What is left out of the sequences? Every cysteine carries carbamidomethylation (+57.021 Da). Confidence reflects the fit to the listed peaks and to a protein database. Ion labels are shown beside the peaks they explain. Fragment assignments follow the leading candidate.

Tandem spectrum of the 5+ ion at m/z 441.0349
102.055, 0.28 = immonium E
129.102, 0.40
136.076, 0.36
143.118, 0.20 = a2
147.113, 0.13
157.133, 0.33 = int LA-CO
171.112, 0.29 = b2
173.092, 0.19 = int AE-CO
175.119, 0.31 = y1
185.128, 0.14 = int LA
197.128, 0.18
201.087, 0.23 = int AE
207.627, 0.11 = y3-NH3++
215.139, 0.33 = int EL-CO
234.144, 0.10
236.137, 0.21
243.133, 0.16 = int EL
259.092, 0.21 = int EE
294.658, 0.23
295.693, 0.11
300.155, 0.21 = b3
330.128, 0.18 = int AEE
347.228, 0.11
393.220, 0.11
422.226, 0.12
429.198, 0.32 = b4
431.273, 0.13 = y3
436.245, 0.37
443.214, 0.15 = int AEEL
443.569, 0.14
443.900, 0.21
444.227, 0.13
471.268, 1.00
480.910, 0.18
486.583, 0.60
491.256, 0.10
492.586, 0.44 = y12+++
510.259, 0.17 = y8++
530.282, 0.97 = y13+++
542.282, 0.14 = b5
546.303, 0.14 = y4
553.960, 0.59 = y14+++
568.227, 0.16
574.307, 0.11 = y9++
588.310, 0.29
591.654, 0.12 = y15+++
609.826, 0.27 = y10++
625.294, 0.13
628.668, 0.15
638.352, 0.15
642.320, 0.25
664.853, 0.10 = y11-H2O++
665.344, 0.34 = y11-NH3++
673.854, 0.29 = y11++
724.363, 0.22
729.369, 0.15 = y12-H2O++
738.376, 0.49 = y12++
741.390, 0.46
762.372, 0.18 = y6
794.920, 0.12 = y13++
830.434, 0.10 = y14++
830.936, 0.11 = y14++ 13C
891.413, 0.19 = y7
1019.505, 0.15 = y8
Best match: VAEELALEQAKKESEDQKR
How sure: 99%
Modified residues: none
Molecular formula: C92H157N27O35
Precursor mass error: +2.1 ppm
Cleavages seen: 15 of 18
Protein: MICOS complex subunit MIC19 (CHCHD3, Q9NX63)
Protein positions: 66-84
Protein's organism: Homo sapiens
Order not fixed by the main ion series: V1-A2, S14-E15, Q17-K18

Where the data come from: This sample is of Homo sapiens origin. Recorded for this sample: strain: HCC1143; material: cells; extract: HLA class I bound peptides (immunoprecipitation); method: Q Exactive. Ions fragmented via HCD.